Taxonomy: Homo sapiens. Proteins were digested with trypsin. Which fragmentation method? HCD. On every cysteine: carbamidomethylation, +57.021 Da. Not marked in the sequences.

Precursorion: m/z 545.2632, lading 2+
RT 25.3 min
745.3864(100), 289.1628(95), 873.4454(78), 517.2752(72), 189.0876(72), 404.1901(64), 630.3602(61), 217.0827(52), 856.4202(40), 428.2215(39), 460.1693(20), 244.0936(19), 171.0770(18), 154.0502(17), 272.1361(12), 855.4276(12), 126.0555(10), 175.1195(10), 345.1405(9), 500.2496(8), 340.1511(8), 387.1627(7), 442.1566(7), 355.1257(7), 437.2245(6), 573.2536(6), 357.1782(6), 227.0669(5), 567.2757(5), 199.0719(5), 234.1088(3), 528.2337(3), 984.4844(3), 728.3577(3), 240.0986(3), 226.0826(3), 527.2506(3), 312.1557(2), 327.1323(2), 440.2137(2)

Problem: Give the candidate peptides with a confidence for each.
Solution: SEQDLLN(deam)NR (confident, 99%)

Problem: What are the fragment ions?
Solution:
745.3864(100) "y6", 289.1628(95) "y2", 873.4454(78) "y7", 517.2752(72) "y4", 189.0876(72) "a2", 404.1901(64) "y3", 630.3602(61) "y5", 217.0827(52) "b2", 856.4202(40) "y7-NH3", 428.2215(39) "y7-H2O++", 460.1693(20) "b4", 244.0936(19) "internal-QD", 171.0770(18) "unknown", 154.0502(17) "unknown", 272.1361(12) "y2-NH3", 855.4276(12) "y7-H2O", 126.0555(10) "unknown", 175.1195(10) "y1", 345.1405(9) "b3", 500.2496(8) "y4-NH3", 340.1511(8) "unknown", 387.1627(7) "y3-NH3", 442.1566(7) "b4-H2O", 355.1257(7) "unknown", 437.2245(6) "y7++", 573.2536(6) "b5", 357.1782(6) "internal-QDL", 227.0669(5) "unknown", 567.2757(5) "unknown", 199.0719(5) "b2-H2O", 234.1088(3) "unknown", 528.2337(3) "unknown", 984.4844(3) "y8-H2O", 728.3577(3) "y6-NH3", 240.0986(3) "unknown", 226.0826(3) "unknown", 527.2506(3) "unknown", 312.1557(2) "unknown", 327.1323(2) "b3-H2O", 440.2137(2) "unknown"

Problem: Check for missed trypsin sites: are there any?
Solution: No, none.

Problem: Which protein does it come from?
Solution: Ankyrin repeat domain-containing protein 55 (ANKRD55, Q3KP44), residues 475 to 483.

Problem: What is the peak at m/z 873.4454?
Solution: It is y7 at m/z 873.4454: the last 7 residues (QDLLNNR), charge 1+.

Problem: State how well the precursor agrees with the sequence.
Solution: Error in ppm: +1.9 (calculated m/z 545.2622).